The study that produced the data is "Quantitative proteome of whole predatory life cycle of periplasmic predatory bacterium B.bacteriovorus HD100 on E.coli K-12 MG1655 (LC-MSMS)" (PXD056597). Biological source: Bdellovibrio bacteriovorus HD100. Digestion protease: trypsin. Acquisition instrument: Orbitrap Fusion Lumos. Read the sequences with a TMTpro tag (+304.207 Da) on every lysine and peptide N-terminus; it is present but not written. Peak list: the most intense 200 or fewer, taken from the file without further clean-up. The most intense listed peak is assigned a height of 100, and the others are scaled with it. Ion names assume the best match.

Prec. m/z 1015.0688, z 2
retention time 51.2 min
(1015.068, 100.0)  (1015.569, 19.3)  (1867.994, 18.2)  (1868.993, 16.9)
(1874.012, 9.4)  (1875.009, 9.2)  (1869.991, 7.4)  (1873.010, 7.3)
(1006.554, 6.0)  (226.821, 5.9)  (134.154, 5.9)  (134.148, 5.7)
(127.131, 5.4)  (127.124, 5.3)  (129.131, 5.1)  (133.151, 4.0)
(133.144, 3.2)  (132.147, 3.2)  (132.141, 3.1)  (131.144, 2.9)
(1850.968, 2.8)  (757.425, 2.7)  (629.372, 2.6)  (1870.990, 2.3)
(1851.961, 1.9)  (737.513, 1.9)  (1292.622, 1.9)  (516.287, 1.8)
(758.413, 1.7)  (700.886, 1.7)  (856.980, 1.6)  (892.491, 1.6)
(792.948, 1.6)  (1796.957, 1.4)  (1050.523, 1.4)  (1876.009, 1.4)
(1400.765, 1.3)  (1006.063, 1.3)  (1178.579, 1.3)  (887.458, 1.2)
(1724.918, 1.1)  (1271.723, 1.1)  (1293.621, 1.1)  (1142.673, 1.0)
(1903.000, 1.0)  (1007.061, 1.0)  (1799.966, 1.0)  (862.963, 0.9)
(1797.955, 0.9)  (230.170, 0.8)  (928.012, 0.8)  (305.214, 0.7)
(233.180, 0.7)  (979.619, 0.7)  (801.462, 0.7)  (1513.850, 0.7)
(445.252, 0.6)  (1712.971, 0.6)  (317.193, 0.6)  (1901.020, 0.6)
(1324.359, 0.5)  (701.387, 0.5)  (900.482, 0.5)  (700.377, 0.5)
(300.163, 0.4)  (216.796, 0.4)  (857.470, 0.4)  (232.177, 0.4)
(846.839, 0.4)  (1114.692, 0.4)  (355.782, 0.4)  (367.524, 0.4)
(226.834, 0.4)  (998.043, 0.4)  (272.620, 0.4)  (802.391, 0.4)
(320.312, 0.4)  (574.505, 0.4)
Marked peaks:
m/z 127.124: tag reporter
m/z 127.131: tag reporter
m/z 129.131: tag reporter
m/z 131.144: tag reporter
m/z 132.141: tag reporter
m/z 132.147: tag reporter
m/z 133.144: tag reporter
m/z 133.151: tag reporter
m/z 134.148: tag reporter
m/z 134.154: tag reporter
m/z 300.163: y3-NH3
m/z 305.214: cleaved tag
m/z 317.193: y3
m/z 445.252: y4
m/z 516.287: y5
m/z 629.372: y6
m/z 700.886: b6++
m/z 701.387: b6++ M+1
m/z 737.513: b1
m/z 757.425: b7++
m/z 758.413: y7
m/z 792.948: b8++
m/z 856.980: b9++
m/z 887.458: y8
m/z 892.491: b10++
m/z 928.012: b11++
m/z 979.619: b3
m/z 1006.063: prec-H2O++
m/z 1006.554: prec-NH3++
m/z 1007.061: prec-NH3++ M+1
m/z 1015.068: prec++
m/z 1015.569: prec++ M+1
m/z 1050.523: y9
m/z 1114.692: a4
m/z 1142.673: b4
m/z 1178.579: y10
m/z 1271.723: b5
m/z 1292.622: y11
m/z 1293.621: y11 M+1
m/z 1400.765: b6
m/z 1513.850: b7
Possible peptides:
1. KNQYEEIAQAAR, 0.99
PTMs: only the fixed ones
Formula: C76[13C]14H147N21[15N]4O27
Precursor mass error: -0.9 ppm
Share of listed intensity explained: 67%
Backbone bonds with an ion: 11 of 11
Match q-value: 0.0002
Source protein: fructose-bisphosphate aldolase (fba, Q6MKP8)
Residues: 146-157
Protein's organism: Bdellovibrio bacteriovorus